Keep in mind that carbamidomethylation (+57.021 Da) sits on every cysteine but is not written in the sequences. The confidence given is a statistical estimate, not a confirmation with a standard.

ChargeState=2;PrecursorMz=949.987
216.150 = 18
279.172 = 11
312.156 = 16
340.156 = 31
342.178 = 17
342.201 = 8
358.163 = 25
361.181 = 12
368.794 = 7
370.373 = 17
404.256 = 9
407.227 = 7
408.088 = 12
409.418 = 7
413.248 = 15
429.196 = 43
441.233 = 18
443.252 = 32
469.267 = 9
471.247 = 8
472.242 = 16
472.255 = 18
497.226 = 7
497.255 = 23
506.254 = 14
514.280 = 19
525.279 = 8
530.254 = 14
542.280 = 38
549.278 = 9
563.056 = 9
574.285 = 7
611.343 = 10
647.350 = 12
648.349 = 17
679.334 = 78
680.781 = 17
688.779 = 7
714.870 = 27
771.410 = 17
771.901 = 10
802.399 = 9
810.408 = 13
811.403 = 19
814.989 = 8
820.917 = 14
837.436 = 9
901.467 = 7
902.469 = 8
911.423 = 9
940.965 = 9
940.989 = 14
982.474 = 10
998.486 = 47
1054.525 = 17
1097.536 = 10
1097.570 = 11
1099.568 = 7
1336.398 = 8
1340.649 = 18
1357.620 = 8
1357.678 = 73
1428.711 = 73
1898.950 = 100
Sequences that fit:
#1 ELDLAPYVSTYGADRTK, 99%
Mods: none
Formula: C84H131N21O29
Explained intensity: 55%
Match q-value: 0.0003
Organism: Chlamydomonas reinhardtii
Observed mass: 1897.959 Da
Order taken from the database: E1-D3, P6-Y7, S9-T10, G12-D14, R15-K17
Interpreted peaks:
m/z 340.16: b3-H2O
m/z 342.20: int. LDL
m/z 358.16: b3
m/z 404.26: y3
m/z 443.25: a4
m/z 471.25: b4
m/z 542.28: b5
m/z 549.28: y10²⁺
m/z 647.35: y6
m/z 679.33: y12²⁺
m/z 714.87: y13²⁺
m/z 771.41: y14²⁺
m/z 802.40: b7
m/z 810.41: y7
m/z 901.47: b8
m/z 902.47: b8 iso1
m/z 940.97: p-H2O²⁺
m/z 998.49: y9
m/z 1097.57: y10
m/z 1340.65: y12-NH3
m/z 1357.68: y12
m/z 1428.71: y13
m/z 1898.95: p

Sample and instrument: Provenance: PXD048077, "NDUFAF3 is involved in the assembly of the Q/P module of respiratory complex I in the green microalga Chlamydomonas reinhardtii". The biological source of the sample is Chlamydomonas reinhardtii. Sample conditions: material: purified mitochondria; extract: immunoprecipitation eluate. The enzyme used for digestion was trypsin. Mass spectrometer: Q Exactive.